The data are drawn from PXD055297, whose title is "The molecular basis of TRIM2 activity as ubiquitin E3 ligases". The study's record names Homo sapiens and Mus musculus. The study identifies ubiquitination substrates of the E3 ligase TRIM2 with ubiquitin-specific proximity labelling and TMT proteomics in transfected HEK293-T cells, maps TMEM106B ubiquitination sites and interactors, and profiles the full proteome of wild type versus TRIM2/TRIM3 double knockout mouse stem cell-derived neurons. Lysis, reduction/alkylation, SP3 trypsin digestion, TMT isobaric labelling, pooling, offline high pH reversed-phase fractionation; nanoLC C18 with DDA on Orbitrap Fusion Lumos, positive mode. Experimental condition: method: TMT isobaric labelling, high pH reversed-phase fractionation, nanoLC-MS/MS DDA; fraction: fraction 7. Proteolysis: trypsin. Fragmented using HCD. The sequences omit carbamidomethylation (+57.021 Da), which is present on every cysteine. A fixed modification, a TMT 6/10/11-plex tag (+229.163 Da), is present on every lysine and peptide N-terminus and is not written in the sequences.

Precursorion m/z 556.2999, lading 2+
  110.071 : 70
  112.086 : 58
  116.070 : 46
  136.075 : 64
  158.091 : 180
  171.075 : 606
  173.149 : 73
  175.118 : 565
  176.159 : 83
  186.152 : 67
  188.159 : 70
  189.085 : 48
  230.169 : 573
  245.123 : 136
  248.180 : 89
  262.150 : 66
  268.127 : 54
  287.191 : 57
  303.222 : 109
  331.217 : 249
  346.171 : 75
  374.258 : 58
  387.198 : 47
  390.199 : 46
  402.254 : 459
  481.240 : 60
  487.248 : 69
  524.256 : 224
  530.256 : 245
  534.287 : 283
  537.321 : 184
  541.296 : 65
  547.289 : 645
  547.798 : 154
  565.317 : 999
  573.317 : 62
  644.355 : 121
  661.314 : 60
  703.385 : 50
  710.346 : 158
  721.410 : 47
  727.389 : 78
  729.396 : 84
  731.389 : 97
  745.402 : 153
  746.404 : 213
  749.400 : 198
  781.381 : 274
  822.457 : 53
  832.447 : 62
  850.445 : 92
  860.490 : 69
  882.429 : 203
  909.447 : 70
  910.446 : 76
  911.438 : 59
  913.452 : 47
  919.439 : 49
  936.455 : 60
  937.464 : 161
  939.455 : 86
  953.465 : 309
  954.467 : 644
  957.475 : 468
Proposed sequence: TAYPSTSR, almost certain, 99%
Modifications: only the fixed ones; Explained intensity: 58%; Protein match: Paternally-expressed gene 3 protein (Peg3, Q3URU2); Species: Mus musculus; Neutral mass: 1110.585 Da
Peak assignments: 565.317 (b3) | 547.289 (y5) | 171.075 (ST-H2O internal) | 230.169 (cleaved tag) | 175.118 (y1) | 402.254 (b2) | 781.381 (y7) | 331.217 (b1) | 530.256 (y5-NH3) | 749.400 (b5) | 537.321 (a3) | 158.091 (y1-NH3) | 710.346 (y6) | 245.123 (y2-NH3) | 644.355 (b4-H2O) | 303.222 (a1) | 731.389 (b5-H2O) | 850.445 (b6) | 346.171 (y3-NH3) | 262.150 (y2) | 136.075 (imm Y) | 832.447 (b6-H2O) | 112.086 (imm R-NH3) | 374.258 (a2) | 822.457 (a6) | 189.085 (ST internal) | 721.410 (a5)